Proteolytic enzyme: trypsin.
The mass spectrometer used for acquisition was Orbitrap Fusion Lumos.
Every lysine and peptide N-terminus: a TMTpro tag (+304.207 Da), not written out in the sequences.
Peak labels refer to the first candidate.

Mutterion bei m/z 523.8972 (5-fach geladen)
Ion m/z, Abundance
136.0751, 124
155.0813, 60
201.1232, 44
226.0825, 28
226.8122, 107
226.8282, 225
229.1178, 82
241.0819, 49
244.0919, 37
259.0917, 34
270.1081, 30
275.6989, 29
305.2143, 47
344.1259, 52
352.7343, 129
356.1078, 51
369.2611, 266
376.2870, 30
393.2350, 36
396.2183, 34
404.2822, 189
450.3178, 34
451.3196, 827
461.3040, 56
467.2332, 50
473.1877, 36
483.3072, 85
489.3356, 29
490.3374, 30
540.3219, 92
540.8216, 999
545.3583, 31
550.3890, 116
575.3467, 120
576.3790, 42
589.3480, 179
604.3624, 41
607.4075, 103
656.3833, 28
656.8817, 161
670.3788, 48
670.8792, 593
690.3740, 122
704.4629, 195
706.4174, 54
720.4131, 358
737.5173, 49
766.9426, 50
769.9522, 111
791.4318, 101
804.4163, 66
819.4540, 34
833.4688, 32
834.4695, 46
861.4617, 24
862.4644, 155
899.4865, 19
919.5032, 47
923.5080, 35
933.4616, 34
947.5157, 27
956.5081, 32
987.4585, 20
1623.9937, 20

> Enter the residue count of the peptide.
15 residues in total.

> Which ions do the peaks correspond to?
451.3196 y1+
550.3890 y2+
275.6989 y2++
607.4075 y3+
704.4629 y4+
352.7343 y4++
737.5173 b1+
369.2611 b1++
483.3072 b3++
540.8216 b4++
589.3480 b5++
670.8792 b6++
720.4131 b7++
769.9522 b8++
834.4695 b9++
956.5081 b11++
155.0813 PG internal
201.1232 VE-CO internal
229.1178 VE internal
241.0819 EE-H2O internal
259.0917 EE internal
270.1081 DPG internal
344.1259 PMD internal
473.1877 VEED internal
136.0751 Imm-Y
305.2143 whole tag

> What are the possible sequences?
KPMDPYVVEEDPGVK
Certainty: 0.99
Could also be: n/a

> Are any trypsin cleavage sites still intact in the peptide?
It has none.

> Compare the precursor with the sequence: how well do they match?
Theory gives m/z 523.8972; the error is then -0.1 ppm.